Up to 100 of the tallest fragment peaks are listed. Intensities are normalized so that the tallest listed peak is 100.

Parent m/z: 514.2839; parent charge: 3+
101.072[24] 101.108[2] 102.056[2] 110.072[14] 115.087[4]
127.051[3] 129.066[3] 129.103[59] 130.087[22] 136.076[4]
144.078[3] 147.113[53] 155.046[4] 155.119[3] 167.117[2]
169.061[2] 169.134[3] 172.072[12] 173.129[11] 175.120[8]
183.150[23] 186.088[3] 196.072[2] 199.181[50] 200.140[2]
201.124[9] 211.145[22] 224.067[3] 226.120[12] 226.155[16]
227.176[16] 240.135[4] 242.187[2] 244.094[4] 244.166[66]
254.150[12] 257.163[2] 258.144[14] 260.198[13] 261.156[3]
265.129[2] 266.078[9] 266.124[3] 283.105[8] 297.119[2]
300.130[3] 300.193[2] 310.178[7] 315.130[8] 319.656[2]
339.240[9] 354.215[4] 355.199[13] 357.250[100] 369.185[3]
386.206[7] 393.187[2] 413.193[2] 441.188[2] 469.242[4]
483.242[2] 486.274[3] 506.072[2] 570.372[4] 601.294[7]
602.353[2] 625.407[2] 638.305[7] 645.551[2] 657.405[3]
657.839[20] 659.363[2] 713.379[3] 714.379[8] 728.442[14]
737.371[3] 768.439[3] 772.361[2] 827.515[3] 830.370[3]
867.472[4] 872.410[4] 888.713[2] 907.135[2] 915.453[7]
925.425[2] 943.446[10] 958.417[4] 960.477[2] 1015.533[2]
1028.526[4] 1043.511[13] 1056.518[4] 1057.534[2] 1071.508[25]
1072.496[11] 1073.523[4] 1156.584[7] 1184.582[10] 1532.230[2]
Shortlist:
#1 ILIQRDEETAQPK (near certain)
Modifications: none | Molecular formula: C66H113N19O23 | Matched intensity: 40% | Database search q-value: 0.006 | Protein: uracil phosphoribosyltransferase (NCU01446, V5ILW3) | Taxon: Neurospora crassa | Neutral mass: 1539.830 Da
Annotated peaks:
Q immonium	101.072
K immonium	101.108
E immonium	102.056
y1-H2O	129.103
y1-NH3	130.087
y1	147.113
a2	199.181
y2-H2O	226.155
b2	227.176
y2	244.166
y3-H2O	354.215
y3-NH3	355.199
y7-NH3++	393.187
y10++	601.294
y11++	657.839
y12++	714.379
y9	1073.523

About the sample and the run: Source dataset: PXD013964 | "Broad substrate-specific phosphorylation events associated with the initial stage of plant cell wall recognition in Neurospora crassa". Sample from Neurospora crassa. Recorded for this sample: strain: FGSC 2489; genotype: wild type; medium: Vogel's salts, pre-grown on 2% sucrose; treatment: cellobiose; dose: 0.5%; time: 2 minute. The peptides result from digestion with trypsin. The instrument in this experiment was Q Exactive.